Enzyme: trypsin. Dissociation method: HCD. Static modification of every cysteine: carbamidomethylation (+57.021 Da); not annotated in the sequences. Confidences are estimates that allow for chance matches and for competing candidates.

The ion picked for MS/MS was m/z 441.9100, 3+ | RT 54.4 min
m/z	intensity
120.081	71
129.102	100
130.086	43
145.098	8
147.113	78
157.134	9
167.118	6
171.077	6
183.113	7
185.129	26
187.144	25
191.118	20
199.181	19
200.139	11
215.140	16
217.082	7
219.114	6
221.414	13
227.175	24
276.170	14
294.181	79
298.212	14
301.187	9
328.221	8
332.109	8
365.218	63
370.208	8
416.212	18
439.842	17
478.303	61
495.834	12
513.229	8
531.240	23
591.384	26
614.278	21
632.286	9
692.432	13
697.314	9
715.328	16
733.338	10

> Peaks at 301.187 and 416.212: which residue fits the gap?
Here the gap is 115.025, a match for aspartate (D) with its residue mass of 115.027.

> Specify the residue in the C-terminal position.
K, lysine.

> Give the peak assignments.
147.113: y1
294.181: y2
365.218: y3
183.113: y3^2
478.303: y4
591.384: y5
692.432: y6
200.139: b2
301.187: b3
416.212: b4
531.240: b5
632.286: b6
733.338: b7
129.102: y1-H2O
130.086: y1-NH3
276.170: y2-H2O
513.229: b5-H2O
614.278: b6-H2O
715.328: b7-H2O
157.134: internal LA-CO
185.129: internal LA
187.144: internal TL-CO
191.118: internal AF-CO
199.181: internal LL-CO
215.140: internal TL
217.082: internal TD
219.114: internal AF
227.175: internal LL
298.212: internal LLA
328.221: internal TLL
332.109: internal TDD
120.081: imm F

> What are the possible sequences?
KATDDTTLLAFK
Assignment confidence: 99%
Not ruled out: none found

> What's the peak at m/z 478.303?
m/z 478.303 corresponds to y4, i.e. the last 4 residues (LAFK), charge 1+.

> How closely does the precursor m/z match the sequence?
0.0 ppm, based on a calculated m/z of 441.9100.